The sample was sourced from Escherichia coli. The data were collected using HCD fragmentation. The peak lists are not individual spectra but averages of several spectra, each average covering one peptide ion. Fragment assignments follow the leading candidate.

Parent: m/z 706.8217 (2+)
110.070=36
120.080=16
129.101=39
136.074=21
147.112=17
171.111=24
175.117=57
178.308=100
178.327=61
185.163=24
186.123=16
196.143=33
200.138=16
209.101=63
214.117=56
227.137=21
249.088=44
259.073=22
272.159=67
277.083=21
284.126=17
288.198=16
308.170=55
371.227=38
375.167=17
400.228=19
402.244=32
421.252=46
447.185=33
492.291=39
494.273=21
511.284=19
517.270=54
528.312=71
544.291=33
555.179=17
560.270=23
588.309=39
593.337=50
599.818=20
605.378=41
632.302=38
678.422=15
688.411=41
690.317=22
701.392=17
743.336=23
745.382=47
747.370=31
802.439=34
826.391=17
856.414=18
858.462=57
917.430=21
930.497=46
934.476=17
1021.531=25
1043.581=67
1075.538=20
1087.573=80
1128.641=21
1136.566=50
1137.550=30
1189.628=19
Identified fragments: 175.117: y1+ | 858.462: y7+ | 517.270: y4+ | 1136.566: y9+ | 745.382: y6+ | 249.088: a2+ | 632.302: y5+ | 1137.550: y9+ isotope | 1021.531: y8+ | 560.270: y9-NH3++ | 259.073: b2-H2O+ | 277.083: b2+ | 136.074: Imm-Y | 511.284: y8++ | 555.179: b4+
Top hit: M(ox)EN(deam)YLIDNLDR, probability 0.99
Modified residues: oxidation on M1 and deamidation on N3
Explained intensity: 24%
Cleavages seen: 7 of 10